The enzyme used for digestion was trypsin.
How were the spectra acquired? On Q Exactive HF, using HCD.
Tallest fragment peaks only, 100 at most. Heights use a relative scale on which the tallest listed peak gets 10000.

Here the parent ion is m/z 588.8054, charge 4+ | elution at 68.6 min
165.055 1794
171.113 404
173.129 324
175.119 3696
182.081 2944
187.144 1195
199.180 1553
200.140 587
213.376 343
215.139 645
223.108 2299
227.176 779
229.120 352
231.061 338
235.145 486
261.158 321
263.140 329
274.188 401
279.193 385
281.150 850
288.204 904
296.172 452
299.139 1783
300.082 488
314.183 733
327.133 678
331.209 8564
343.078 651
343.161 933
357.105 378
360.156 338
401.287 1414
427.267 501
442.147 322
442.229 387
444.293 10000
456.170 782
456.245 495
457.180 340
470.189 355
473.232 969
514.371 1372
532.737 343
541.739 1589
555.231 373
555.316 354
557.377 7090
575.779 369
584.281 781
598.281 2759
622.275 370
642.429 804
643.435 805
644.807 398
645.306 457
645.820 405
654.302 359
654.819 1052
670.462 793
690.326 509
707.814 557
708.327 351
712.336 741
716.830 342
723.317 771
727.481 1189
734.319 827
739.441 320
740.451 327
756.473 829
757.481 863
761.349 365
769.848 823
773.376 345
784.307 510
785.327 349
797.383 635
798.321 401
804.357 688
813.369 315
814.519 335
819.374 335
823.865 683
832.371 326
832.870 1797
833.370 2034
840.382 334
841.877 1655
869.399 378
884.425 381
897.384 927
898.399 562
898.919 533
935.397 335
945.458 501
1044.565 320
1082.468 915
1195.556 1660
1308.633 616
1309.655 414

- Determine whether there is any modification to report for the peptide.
  Negative.

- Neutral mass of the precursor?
  Neutral mass: 2351.192 Da; formula: (m/z − 1.00728) × 4.

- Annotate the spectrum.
  int(GL) 171.113
y1 175.119
int(LI-CO) 199.180
a2 223.108
int(LI) 227.176
int(ID) 229.120
int(DD) 231.061
int(FL) 261.158
y2 274.188
y5^2+ 279.193
y3-NH3 314.183
y3 331.209
int(PDF) 360.156
y4-NH3 427.267
y4 444.293
b9-H2O^2+ 532.737
b9^2+ 541.739
y5 557.377
b10^2+ 598.281
b5 622.275
b11-H2O^2+ 645.820
b11^2+ 654.819
y6 670.462
b12^2+ 712.336
b6 723.317
y7 727.481
b13^2+ 769.848
b14-H2O^2+ 804.357
b14^2+ 813.369
y8 814.519
b15-H2O^2+ 832.870
b15-H2O^2+ isotope 833.370
b15^2+ 841.877
b8 935.397
y10 1044.565
b9 1082.468
b10 1195.556
b11 1308.633

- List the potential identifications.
    SYPHHTPDFLIDDSGLLLGVR	secure
Probably co-isolated: YYEMASNFNQLLLR/3 at m/z 587.96, with y2 288.204, b2 327.133, y3 401.287, y4 514.371, y5 642.429, y6 756.473